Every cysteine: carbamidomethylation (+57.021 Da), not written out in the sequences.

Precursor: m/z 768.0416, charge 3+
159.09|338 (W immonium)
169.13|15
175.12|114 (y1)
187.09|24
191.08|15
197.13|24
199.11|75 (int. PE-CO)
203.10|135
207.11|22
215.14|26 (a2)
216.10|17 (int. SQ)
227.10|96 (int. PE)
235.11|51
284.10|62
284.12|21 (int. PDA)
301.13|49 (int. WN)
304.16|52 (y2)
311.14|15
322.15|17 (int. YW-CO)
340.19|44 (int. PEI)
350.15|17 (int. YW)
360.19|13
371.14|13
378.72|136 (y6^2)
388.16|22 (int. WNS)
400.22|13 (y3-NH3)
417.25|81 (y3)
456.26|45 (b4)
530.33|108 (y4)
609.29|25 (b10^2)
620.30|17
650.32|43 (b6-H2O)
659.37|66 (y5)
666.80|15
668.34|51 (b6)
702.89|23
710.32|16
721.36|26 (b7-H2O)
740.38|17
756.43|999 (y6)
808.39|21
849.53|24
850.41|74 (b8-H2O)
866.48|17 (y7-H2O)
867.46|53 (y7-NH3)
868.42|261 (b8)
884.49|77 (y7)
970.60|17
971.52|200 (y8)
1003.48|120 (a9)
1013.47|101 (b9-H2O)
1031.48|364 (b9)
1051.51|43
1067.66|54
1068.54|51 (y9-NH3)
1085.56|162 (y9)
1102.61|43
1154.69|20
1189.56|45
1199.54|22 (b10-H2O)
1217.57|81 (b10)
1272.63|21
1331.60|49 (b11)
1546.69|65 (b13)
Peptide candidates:
#1 ELGRPDAEYWNSQPEILER, 99%
Mods: none
Error: +0.2 ppm
Intensity explained: 85%
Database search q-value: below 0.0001
Precursor neutral mass: 2301.103 Da
Order not fixed by the main ion series: E1-R4, P5-D6, A7-E8

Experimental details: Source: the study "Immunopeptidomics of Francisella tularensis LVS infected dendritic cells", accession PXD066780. No protease was used to prepare these peptides. Instrument = Q Exactive.